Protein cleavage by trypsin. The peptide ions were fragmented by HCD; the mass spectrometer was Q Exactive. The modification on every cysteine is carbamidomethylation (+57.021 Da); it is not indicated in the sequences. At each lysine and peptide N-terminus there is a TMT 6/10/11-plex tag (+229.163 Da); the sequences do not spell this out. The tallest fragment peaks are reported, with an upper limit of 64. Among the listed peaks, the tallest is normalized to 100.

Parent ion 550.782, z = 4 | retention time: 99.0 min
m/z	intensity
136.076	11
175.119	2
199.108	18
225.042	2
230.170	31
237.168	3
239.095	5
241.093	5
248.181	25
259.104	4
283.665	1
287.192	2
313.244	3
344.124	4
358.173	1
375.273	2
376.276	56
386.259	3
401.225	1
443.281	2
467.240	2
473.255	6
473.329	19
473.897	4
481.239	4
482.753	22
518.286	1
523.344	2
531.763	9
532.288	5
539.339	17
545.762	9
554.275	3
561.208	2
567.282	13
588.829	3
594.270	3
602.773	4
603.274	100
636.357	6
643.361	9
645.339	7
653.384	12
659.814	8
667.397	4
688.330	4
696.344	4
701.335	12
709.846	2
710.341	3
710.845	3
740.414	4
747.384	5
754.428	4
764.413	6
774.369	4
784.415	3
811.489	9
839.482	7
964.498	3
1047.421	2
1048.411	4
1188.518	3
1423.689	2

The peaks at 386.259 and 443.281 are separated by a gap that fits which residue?
The distance between the peaks is 57.022, which fits the residue mass of glycine (G), 57.021.

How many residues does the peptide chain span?
Peptide length = 15 residues.

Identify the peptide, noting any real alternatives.
1. GVGSDRCEDITQNYK, probability 99%

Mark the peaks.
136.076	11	immonium Y
175.119	2	unassigned
199.108	18	unassigned
225.042	2	unassigned
230.170	31	intact tag
237.168	3	unassigned
239.095	5	unassigned
241.093	5	unassigned
248.181	25	unassigned
259.104	4	unassigned
283.665	1	unassigned
287.192	2	b1
313.244	3	unassigned
344.124	4	unassigned
358.173	1	unassigned
375.273	2	unassigned
376.276	56	y1
386.259	3	b2
401.225	1	b6²⁺
443.281	2	b3
467.240	2	unassigned
473.255	6	unassigned
473.329	19	unassigned
473.897	4	unassigned
481.239	4	b7²⁺
482.753	22	unassigned
518.286	1	unassigned
523.344	2	unassigned
531.763	9	unassigned
532.288	5	unassigned
539.339	17	y2
545.762	9	b8²⁺
554.275	3	unassigned
561.208	2	internal DRCE
567.282	13	unassigned
588.829	3	unassigned
594.270	3	b9-H2O²⁺
602.773	4	unassigned
603.274	100	b9²⁺
636.357	6	y3-NH3
643.361	9	unassigned
645.339	7	b5
653.384	12	y3
659.814	8	b10²⁺
667.397	4	unassigned
688.330	4	unassigned
696.344	4	unassigned
701.335	12	b11-H2O²⁺
709.846	2	unassigned
710.341	3	b11²⁺
710.845	3	b11²⁺ isotope
740.414	4	unassigned
747.384	5	unassigned
754.428	4	unassigned
764.413	6	y4-NH3
774.369	4	b12²⁺
784.415	3	b6-NH3
811.489	9	unassigned
839.482	7	unassigned
964.498	3	unassigned
1047.421	2	unassigned
1048.411	4	unassigned
1188.518	3	b9-NH3
1423.689	2	unassigned

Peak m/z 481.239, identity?
Peak at m/z 481.239, assigned b7²⁺: the first 7 residues (GVGSDRC), charge 2+.

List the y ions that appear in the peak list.
y1, y2 and y3.